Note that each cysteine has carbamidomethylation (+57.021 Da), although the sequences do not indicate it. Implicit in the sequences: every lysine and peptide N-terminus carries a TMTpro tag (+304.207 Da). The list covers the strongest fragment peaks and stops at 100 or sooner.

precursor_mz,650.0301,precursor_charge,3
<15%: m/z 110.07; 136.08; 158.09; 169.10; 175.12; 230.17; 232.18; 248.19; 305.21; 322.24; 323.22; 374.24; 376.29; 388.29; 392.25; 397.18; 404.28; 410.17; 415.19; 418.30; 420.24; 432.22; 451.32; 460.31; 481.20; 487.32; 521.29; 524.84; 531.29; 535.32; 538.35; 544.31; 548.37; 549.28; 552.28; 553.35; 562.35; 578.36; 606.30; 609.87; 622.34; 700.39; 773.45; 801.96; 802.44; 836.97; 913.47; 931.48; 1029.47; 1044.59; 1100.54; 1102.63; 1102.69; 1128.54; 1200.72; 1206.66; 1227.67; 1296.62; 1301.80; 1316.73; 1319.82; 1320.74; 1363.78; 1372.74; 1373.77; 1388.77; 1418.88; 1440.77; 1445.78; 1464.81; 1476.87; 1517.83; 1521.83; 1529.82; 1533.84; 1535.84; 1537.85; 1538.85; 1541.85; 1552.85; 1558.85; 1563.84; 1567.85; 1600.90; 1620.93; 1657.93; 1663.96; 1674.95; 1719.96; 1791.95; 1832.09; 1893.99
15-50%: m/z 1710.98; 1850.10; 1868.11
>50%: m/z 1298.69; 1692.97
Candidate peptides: {"S[+79.9663]LKEGLTVQER": "fairly high"}
Modifications: phosphorylation on S1
Calculated mass: 1947.0687 Da
Precursor mass error: -0.1 ppm
Intensity explained: 9%
Cleavages seen: 7 of 10
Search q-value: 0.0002
Observed mass: 1947.068 Da
Residues the ladder does not order: G5-T7, Q9-E10
Marked peaks:
y1-17: 158.09
y1: 175.12
whole tag: 305.21
y3-17: 415.19
y3: 432.22
b3-98^2: 460.31
b2-98: 487.32
b4-98^2: 524.84
y4: 531.29
b5-98^2: 553.35
b7-18^2: 700.39
y7: 802.44
y8-18: 913.47
y8: 931.48
b7-98: 1319.82
y9: 1363.78
b8-98: 1418.88
y10: 1476.87

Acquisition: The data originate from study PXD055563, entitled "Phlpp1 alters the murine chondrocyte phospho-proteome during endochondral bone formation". Organism: Mus musculus. Sample details: material: chondrocytes; extract: phosphopeptide enriched (Fe-NTA); fraction: 11. Proteins were cut into peptides with trypsin. The mass spectrometer used for acquisition was Orbitrap Fusion Lumos.